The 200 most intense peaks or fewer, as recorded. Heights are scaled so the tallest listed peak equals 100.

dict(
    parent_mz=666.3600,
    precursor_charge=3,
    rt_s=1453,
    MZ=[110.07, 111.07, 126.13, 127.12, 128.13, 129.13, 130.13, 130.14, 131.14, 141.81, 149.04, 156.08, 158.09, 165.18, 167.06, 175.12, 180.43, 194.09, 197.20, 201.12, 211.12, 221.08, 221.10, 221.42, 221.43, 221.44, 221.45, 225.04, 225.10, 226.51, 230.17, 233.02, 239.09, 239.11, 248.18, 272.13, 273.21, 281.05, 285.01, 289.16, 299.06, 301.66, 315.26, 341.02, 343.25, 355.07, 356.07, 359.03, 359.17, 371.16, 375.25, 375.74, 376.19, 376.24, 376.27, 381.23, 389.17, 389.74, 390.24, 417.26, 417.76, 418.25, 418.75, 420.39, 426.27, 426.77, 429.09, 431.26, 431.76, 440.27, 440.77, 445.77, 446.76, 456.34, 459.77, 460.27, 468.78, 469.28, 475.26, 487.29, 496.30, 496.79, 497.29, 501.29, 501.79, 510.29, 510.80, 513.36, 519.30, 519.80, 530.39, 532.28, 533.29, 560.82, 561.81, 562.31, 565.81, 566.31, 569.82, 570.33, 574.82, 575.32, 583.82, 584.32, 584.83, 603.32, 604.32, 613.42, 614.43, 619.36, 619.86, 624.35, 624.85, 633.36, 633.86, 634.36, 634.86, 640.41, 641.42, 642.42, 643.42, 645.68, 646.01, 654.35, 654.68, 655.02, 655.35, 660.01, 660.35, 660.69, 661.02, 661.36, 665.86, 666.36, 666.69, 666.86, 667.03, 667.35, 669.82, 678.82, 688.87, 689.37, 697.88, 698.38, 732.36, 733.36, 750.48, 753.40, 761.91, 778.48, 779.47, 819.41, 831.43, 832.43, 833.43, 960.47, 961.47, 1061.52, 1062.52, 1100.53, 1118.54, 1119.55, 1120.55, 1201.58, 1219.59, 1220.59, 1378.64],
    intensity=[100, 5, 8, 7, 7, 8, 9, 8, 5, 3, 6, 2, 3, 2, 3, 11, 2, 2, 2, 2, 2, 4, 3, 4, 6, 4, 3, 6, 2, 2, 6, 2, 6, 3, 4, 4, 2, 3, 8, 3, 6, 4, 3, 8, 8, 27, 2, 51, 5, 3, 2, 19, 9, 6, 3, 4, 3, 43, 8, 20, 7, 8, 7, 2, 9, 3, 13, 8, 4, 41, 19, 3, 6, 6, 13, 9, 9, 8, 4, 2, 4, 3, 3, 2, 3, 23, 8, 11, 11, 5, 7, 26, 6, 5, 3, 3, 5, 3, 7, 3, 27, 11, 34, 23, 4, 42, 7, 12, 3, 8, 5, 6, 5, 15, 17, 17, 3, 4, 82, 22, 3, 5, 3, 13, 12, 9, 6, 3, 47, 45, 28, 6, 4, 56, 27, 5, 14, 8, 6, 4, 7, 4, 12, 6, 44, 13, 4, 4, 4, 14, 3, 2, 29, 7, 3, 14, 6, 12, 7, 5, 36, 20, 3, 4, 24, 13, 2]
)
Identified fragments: 175.12 y1 +R, 289.16 y2 +N, 376.19 y3 +S, 475.26 y4 +V, 532.28 y5 +G, 603.32 y6 +A, 732.36 y7 +E, 831.43 y8 +V, 960.47 y9 +E, 1061.52 y10 +T, 1118.54 y11 +G, 1219.59 y12 +T, 678.82 y13 2+ +H, 343.25 b1 +[TMT6plex]-L, 456.34 b2 +L, 513.36 b3 +G, 641.42 b4 +Q, 778.48 b5 +H, 389.74 b5 2+, 440.27 b6 2+ +T, 468.78 b7 2+ +G, 519.30 b8 2+ +T, 583.82 b9 2+ +E, 633.36 b10 2+ +V, 697.88 b11 2+ +E, 761.91 b13 2+ +AG, 158.09 y1-NH3, 272.13 y2-NH3, 359.17 y3-NH3, 1100.53 y11-H2O, 1201.58 y12-H2O, 669.82 y13-H2O 2+, 381.23 b5-NH3 2+, 431.26 b6-H2O 2+, 459.77 b7-H2O 2+, 510.29 b8-H2O 2+, 574.82 b9-H2O 2+, 624.35 b10-H2O 2+, 688.87 b11-H2O 2+, 753.40 b13-NH3 2+, 315.26 a1, 613.42 a4, 750.48 a5, 660.35 precursor-H2O 3+, 666.36 precursor 3+, 211.12 HT-CO internal, 221.10 HT-H2O internal, 239.11 HT internal, 389.17 TGTE internal, 110.07 imm. H, 230.17 cleaved tag, 126.13 reporter, 127.12 reporter, 128.13 reporter, 129.13 reporter, 130.13 reporter, 130.14 reporter, 131.14 reporter, 111.07 imm. H iso1, 390.24 b5 2+ iso1, 431.76 b6-H2O 2+ iso1, 440.77 b6 2+ iso1, 460.27 b7-H2O 2+ iso1, 469.28 b7 2+ iso1, 510.80 b8-H2O 2+ iso1, 519.80 b8 2+ iso1, 533.29 y5 iso1, 575.32 b9-H2O 2+ iso1, 584.32 b9 2+ iso1, 584.83 b9 2+ iso2, 604.32 y6 iso1, 614.43 a4 iso1, 624.85 b10-H2O 2+ iso1, 633.86 b10 2+ iso1, 634.36 b10 2+ iso2, 634.86 b10 2+ iso3, 642.42 b4 iso1, 643.42 b4 iso2, 660.69 precursor-H2O 3+ iso1, 661.02 precursor-H2O 3+ iso2, 661.36 precursor-H2O 3+ iso3, 666.69 precursor 3+ iso1, 667.03 precursor 3+ iso2, 689.37 b11-H2O 2+ iso1, 698.38 b11 2+ iso1, 733.36 y7 iso1, 779.47 b5 iso1, 832.43 y8 iso1, 833.43 y8 iso2, 961.47 y9 iso1, 1062.52 y10 iso1, 1119.55 y11 iso1, 1120.55 y11 iso2, 1220.59 y12 iso1
Likeliest peptide: [TMT6plex]-LLGQHTGTEVEAGVSNR
Est. probability: 0.99
Also possible: none in contention
PTMs: a TMT 6/10/11-plex tag on the N-terminus
Mass error: +2.1 ppm
Intensity explained: 76%
Bond coverage: 16 of 16
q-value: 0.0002
Species: Oceanidesulfovibrio marinus
Order not shown by the fragments: none

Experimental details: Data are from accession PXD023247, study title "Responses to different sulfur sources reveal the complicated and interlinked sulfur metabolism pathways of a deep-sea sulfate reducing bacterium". The sample was sourced from Oceanidesulfovibrio marinus. Conditions of this sample: run type: fraction series; strain: CS1; material: cells. Protein digestion was performed with trypsin. Instrument = Q Exactive Plus; fragmentation = HCD.